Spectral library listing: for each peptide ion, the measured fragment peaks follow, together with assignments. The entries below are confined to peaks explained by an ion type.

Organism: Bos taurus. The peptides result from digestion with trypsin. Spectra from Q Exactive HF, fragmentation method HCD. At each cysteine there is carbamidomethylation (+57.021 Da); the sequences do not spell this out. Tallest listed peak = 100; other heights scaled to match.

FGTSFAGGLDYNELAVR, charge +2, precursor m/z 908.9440
(120.0809 19) [Imm-F]
(136.0751 10) [Imm-Y]
(175.1192 29) [y1]
(205.0979 14) [b2]
(288.1350 11) [b3-H2O]
(306.1457 11) [b3]
(345.2197 10) [y3]
(375.1652 12) [b4-H2O]
(393.1805 7) [b4]
(458.3104 7) [y4]
(701.3959 9) [y6]
(864.4572 28) [y7]
(899.9440 8) [parent-H2O(2+)]
(979.4813 31) [y8]
(1092.5613 13) [y9]
(1149.5894 25) [y10]
(1206.6113 100) [y11]
(1277.6470 81) [y12]
(1424.7227 28) [y13]
(1511.7603 10) [y14]
Conf.: 99%